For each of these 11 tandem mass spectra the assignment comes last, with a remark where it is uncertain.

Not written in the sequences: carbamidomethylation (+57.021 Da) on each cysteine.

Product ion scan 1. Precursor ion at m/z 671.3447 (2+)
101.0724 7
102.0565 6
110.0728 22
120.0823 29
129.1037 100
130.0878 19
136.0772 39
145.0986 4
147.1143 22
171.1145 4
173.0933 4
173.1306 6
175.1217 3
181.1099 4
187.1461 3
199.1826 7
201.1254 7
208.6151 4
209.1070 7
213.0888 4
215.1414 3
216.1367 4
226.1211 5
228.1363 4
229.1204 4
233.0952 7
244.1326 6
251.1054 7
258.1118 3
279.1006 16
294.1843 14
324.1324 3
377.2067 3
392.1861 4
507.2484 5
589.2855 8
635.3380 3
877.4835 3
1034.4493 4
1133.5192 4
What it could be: unidentified

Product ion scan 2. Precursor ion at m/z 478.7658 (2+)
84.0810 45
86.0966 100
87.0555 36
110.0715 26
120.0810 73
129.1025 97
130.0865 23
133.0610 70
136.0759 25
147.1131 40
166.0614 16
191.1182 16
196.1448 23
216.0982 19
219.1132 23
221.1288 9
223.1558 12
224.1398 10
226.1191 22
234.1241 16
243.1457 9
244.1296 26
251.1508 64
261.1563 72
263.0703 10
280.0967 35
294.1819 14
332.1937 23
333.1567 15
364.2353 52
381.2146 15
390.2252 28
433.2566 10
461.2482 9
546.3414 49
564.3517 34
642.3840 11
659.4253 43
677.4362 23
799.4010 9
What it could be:
  IHILSIM(ox)N	confident
Ions assigned: 86.10 (imm(L/I)), 87.06 (imm(N)), 110.07 (imm(H)), 133.06 (y1), 216.10 (y2-CH4SO), 223.16 (a2), 251.15 (b2), 263.07 (y2-NH3), 280.10 (y2), 364.24 (b3), 461.25 (internal-LSIM(ox)), 546.34 (b5-H2O), 564.35 (b5), 642.38 (y6-CH4SO), 659.43 (b6-H2O), 677.44 (b6)

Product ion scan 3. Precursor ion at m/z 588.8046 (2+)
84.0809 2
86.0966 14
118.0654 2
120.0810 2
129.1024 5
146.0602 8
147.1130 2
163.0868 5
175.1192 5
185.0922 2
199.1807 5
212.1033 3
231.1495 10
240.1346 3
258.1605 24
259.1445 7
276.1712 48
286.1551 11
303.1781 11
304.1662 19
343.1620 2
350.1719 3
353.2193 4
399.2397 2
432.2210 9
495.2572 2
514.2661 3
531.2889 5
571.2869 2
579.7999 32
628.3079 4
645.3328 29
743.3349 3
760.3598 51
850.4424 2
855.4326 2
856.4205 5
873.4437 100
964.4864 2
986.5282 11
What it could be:
  (ac)-IRFAN(deam)N(deam)IER	confident
Ions assigned: 86.10 (imm(L/I)), 120.08 (imm(F)), 175.12 (y1), 286.16 (y2-H2O), 399.24 (y3-H2O), 514.27 (y4-H2O), 579.80 (precursor-H2O++), 628.31 (b5-NH3), 645.33 (b5), 743.33 (b6-NH3), 760.36 (b6), 855.43 (b7-H2O), 856.42 (b7-NH3), 873.44 (b7)

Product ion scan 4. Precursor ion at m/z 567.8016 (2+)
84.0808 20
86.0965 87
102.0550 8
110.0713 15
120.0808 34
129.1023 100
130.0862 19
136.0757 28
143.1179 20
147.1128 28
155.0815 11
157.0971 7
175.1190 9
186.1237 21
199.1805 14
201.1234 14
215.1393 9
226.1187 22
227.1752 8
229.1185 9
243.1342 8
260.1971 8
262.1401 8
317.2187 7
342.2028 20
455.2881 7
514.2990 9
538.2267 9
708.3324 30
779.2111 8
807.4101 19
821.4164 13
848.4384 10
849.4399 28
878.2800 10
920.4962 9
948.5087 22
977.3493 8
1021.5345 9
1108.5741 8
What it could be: no reliable match

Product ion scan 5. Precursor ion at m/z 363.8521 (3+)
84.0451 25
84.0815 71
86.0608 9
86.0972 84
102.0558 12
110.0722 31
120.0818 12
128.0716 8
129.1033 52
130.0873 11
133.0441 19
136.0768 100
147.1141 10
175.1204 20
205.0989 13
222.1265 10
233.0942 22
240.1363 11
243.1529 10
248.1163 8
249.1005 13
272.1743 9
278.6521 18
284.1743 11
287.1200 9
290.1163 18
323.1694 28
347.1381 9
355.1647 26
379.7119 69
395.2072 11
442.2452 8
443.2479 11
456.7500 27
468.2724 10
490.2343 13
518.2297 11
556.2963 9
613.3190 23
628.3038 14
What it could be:
  (ac)-CKLCGRPR via the M+1 peak	fairly confident
Ions assigned: 84.08 (imm(K-NH3)), 86.10 (imm(L/I)), 133.04 (imm(C(cam))), 175.12 (y1), 243.15 (y4++), 272.17 (y2), 323.17 (y5++), 379.71 (y6++), 468.27 (y4-NH3), 628.30 (y5-NH3)

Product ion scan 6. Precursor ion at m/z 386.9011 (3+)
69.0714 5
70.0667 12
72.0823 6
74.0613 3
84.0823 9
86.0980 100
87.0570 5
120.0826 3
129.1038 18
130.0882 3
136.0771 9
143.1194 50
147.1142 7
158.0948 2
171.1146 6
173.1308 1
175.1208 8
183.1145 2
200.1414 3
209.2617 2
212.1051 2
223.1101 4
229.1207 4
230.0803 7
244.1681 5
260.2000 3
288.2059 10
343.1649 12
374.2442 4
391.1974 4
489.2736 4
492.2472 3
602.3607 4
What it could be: unidentified

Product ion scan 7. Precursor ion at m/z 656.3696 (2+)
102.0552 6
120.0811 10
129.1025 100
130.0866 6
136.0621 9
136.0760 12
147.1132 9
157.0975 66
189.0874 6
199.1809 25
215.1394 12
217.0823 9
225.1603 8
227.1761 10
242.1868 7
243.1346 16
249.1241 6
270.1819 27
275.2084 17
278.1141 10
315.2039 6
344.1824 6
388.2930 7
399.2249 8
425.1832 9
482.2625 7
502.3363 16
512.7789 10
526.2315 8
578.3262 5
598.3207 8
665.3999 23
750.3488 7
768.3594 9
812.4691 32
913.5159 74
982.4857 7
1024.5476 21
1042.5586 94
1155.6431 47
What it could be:
  (ac)-IIETFYNIKK via the M+1 peak	fairly confident
Ions assigned: 102.06 (imm(E)), 120.08 (imm(F)), 129.10 (y1-H2O), 130.09 (y1-NH3), 136.08 (imm(Y)), 147.11 (y1), 215.14 (internal-IE-CO), 242.19 (internal-IK), 243.13 (internal-IE), 249.12 (internal-TF), 275.21 (y2), 278.11 (internal-YN), 344.18 (internal-IET), 388.29 (y3), 425.18 (internal-FYN), 502.34 (y4), 512.78 (y8-H2O++), 526.23 (internal-TFYN), 578.33 (y9++), 665.40 (y5), 812.47 (y6), 913.52 (y7), 1024.55 (y8-H2O), 1042.56 (y8), 1155.64 (y9)

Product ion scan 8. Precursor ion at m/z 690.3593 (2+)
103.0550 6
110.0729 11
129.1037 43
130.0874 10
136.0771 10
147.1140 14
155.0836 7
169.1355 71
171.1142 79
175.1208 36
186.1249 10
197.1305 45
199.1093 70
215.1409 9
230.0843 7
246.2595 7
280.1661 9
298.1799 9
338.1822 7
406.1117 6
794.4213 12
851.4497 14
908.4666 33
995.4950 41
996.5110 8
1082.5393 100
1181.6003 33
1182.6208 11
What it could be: none found

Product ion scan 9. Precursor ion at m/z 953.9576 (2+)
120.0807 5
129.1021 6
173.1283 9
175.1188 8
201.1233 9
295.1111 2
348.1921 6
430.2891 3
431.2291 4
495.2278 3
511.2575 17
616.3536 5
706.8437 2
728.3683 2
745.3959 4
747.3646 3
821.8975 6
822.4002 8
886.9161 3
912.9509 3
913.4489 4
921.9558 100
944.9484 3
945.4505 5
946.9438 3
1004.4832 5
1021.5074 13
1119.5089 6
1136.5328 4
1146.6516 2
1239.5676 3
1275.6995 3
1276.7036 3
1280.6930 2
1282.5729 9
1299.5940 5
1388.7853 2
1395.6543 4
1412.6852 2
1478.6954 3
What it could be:
  SIFM(ox)LYDFEEGERVR	confident
Ions assigned: 120.08 (imm(F)), 173.13 (a2), 175.12 (y1), 201.12 (b2), 295.11 (internal-FM(ox)), 348.19 (b3), 430.29 (y3), 431.23 (b4-CH4SO), 495.23 (b4), 511.26 (y8++), 616.35 (y5), 706.84 (y11++), 728.37 (y6-NH3), 745.40 (y6), 822.40 (b7-CH4SO), 921.96 (precursor-CH4SO++), 944.95 (precursor-H2O++), 945.45 (precursor-NH3++), 1004.48 (y8-NH3), 1021.51 (y8), 1119.51 (y9-NH3), 1136.53 (y9), 1282.57 (y10-NH3), 1299.59 (y10), 1395.65 (y11-NH3), 1412.69 (y11)

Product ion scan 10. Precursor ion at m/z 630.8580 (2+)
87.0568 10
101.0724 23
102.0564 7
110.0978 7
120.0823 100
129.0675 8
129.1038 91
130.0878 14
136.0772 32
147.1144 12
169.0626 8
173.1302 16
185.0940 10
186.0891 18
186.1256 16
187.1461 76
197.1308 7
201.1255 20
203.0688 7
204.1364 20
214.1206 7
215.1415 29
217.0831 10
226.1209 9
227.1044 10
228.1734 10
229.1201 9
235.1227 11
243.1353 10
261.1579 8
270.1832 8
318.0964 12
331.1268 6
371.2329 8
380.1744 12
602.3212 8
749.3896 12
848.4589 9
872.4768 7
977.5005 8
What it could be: unassigned

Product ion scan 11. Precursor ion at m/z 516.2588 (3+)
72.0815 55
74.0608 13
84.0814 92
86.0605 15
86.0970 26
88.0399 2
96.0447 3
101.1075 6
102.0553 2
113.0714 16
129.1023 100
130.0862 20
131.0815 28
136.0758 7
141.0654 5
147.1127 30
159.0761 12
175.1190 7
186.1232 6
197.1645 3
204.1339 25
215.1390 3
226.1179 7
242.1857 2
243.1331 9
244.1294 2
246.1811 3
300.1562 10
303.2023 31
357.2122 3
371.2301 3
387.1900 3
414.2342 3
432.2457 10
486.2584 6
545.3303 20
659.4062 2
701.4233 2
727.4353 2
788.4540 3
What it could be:
  (ac)-TSDKNNGSGVLEGVK	confident
Ions assigned: 72.08 (imm(V)), 74.06 (y1++), 84.08 (imm(K-NH3)), 86.10 (imm(L/I)), 88.04 (imm(D)), 101.11 (imm(K)), 102.06 (imm(E)), 129.10 (y1-H2O), 130.09 (y1-NH3), 147.11 (y1), 226.12 (internal-SGV-H2O), 244.13 (internal-SGV), 246.18 (y2), 300.16 (internal-LEG), 303.20 (y3), 357.21 (internal-SGVL), 414.23 (y4-H2O), 432.25 (y4), 545.33 (y5), 701.42 (y7), 788.45 (y8)

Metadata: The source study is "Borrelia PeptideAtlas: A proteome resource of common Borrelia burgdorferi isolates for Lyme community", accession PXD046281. The sample under study is from Borreliella burgdorferi.